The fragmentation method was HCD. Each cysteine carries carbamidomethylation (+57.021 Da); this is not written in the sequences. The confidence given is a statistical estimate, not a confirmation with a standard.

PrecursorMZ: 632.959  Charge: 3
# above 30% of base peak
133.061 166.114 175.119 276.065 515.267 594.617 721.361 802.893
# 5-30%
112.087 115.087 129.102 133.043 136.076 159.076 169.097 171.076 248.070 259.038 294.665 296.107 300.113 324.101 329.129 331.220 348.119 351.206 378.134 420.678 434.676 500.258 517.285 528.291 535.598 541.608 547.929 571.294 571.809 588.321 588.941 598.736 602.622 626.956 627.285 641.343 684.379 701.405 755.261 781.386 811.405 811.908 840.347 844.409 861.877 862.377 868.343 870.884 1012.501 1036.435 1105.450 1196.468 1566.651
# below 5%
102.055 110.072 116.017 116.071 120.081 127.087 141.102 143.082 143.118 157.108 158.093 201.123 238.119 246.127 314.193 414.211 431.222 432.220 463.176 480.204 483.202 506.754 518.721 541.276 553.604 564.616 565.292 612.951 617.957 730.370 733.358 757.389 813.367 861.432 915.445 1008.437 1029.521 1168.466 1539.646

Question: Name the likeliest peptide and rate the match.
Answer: DCYCRIPACIAGERR (99%)

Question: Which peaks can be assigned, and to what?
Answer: 102.06 -> E immonium, 112.09 -> R-NH3 immonium, 133.04 -> C(cam) immonium, 136.08 -> Y immonium, 141.10 -> internal PA-CO, 157.11 -> y1-H2O, 158.09 -> y1-NH3, 166.11 -> y2++, 169.10 -> internal PA, 175.12 -> y1, 248.07 -> a2, 276.07 -> b2, 294.67 -> y5++, 296.11 -> internal CY-CO, 314.19 -> y2-NH3, 324.10 -> internal CY, 329.13 -> internal PAC, 331.22 -> y2, 351.21 -> y6++, 378.13 -> b5++, 414.21 -> internal AGER, 431.22 -> y7++, 434.68 -> b6++, 480.20 -> internal YCR, 483.20 -> b7++, 500.26 -> y4-NH3, 506.75 -> y9-NH3++, 515.27 -> y9++, 517.29 -> y4, 518.72 -> b8++, 541.28 -> y13+++, 541.61 -> y13+++ isotope, 571.29 -> y5-NH3, 571.81 -> y10++, 588.32 -> y5, 594.62 -> y14+++, 598.74 -> b9++, 626.96 -> parent-H2O+++, 627.29 -> parent-NH3+++, 641.34 -> y11-NH3++, 684.38 -> y6-NH3, 701.41 -> y6, 721.36 -> y12-NH3++, 755.26 -> b5, 802.89 -> y13-NH3++, 811.41 -> y13++, 811.91 -> y13++ isotope, 840.35 -> a6, 844.41 -> y7-NH3, 861.43 -> y7, 861.88 -> b14++, 862.38 -> b14++ isotope, 868.34 -> b6, 915.45 -> y8-NH3, 1008.44 -> a8, 1012.50 -> y9-NH3, 1029.52 -> y9, 1036.44 -> b8, 1168.47 -> a9, 1196.47 -> b9, 1566.65 -> b13